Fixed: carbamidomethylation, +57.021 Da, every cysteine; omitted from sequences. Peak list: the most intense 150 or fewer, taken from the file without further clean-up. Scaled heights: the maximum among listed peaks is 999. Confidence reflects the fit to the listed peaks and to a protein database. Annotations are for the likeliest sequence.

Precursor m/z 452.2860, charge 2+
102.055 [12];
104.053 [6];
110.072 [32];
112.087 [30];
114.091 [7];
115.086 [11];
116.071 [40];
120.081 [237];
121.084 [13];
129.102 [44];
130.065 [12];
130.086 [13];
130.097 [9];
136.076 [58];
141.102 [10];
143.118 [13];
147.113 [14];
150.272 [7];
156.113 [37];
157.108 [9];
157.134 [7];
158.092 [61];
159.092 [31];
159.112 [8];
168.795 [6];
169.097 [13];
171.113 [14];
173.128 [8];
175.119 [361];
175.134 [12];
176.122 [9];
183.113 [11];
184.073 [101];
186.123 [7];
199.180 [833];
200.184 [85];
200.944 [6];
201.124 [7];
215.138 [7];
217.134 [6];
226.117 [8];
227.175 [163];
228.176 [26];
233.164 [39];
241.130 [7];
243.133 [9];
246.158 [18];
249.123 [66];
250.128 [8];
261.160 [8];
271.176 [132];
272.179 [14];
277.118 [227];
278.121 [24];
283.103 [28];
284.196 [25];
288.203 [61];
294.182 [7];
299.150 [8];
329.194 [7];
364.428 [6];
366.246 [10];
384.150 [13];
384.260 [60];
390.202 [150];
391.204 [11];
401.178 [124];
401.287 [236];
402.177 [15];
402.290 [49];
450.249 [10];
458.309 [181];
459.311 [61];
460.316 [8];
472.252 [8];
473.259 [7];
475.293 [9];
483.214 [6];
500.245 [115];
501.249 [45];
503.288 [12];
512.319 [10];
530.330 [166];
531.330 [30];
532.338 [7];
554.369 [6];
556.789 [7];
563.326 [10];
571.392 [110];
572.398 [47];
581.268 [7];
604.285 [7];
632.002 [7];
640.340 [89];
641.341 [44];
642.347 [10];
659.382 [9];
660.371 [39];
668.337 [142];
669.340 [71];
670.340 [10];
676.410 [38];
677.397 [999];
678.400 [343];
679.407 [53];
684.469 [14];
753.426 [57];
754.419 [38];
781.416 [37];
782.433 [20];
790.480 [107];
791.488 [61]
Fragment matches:
175.119  y1
288.203  y2
401.287  y3
530.330  y4
677.397  y5
790.480  y6
227.175  b2
503.288  b4
157.108  y1-H2O
158.092  y1-NH3
271.176  y2-NH3
384.260  y3-NH3
512.319  y4-H2O
659.382  y5-H2O
660.371  y5-NH3
199.180  a2
475.293  a4
215.138  internal EL-CO
233.164  internal IF-CO
243.133  internal EL
249.123  internal FE-CO
261.160  internal IF
277.118  internal FE
390.202  internal IFE
102.055  imm(E)
112.087  imm(R-NH3)
120.081  imm(F)
121.084  imm(F) 13C
176.122  y1 13C
200.184  a2 13C
228.176  b2 13C
250.128  internal FE-CO 13C
272.179  y2-NH3 13C
278.121  internal FE 13C
391.204  internal IFE 13C
402.290  y3 13C
531.330  y4 13C
532.338  y4 13C2
678.400  y5 13C
679.407  y5 13C2
791.488  y6 13C
Peptide: LIFELIR
Confidence in the match: 0.99
PTMs: none
Calculated monoisotopic mass: 902.5589 Da
Intensity explained: 70%
Cleavages seen: 6 of 6
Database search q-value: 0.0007
Protein's organism: Neurospora crassa
Order not shown by the fragments: none

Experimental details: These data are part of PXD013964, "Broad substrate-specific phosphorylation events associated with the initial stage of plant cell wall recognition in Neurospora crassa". This one is from Neurospora crassa. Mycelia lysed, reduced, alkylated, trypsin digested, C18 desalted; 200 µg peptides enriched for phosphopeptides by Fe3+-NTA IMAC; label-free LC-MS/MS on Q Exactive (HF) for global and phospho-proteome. Sample details: strain: FGSC 2489; genotype: wild type; medium: Vogel's salts, pre-grown on 2% sucrose; treatment: glucomannodextrins; dose: 2 mM; time: 2 minute. Protease used: trypsin.